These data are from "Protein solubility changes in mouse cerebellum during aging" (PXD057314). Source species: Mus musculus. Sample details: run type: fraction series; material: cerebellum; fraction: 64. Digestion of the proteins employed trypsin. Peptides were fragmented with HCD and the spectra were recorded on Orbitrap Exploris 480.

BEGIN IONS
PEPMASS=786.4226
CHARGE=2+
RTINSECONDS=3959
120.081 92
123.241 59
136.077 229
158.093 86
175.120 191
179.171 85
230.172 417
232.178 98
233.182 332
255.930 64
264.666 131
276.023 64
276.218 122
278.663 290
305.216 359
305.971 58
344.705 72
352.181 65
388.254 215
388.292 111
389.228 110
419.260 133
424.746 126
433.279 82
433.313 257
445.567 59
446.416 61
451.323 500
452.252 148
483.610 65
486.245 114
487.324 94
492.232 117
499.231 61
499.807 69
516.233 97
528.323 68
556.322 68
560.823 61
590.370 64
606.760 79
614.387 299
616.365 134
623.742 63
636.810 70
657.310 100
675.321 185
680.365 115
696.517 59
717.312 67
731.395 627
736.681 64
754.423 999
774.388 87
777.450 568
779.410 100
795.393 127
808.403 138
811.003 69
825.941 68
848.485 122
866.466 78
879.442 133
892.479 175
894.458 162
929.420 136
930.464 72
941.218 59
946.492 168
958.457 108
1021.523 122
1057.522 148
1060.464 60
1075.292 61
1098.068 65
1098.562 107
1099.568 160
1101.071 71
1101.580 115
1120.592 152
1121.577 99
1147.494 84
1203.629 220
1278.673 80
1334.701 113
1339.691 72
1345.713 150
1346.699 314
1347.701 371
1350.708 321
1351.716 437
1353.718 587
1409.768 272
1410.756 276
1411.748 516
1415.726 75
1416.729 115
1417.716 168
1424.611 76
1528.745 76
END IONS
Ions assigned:
136.077 → immonium Y
305.216 → whole tag
433.313 → y1-H2O
451.323 → y1
452.252 → b1
487.324 → b2-CH4SO
614.387 → y2
616.365 → b3-CH4SO
680.365 → b3
731.395 → b4-CH4SO
754.423 → p-CH4SO++
777.450 → y3
795.393 → b4
892.479 → y4
894.458 → b5-CH4SO
930.464 → a5
958.457 → b5
1021.523 → y5
1057.522 → b6-CH4SO
1120.592 → y6
Top candidate: [+304.2071]-M[+15.9949]VEDYYK[+304.2071] (99%)
Mods: a TMTpro tag on the N-terminus, oxidation on M1 and a TMTpro tag on K7
Chemical formula: C59[13C]14H112N10[15N]4O21S
Monoisotopic mass: 1570.8198 Da
Explained intensity: 33%
Bond coverage: 6 of 6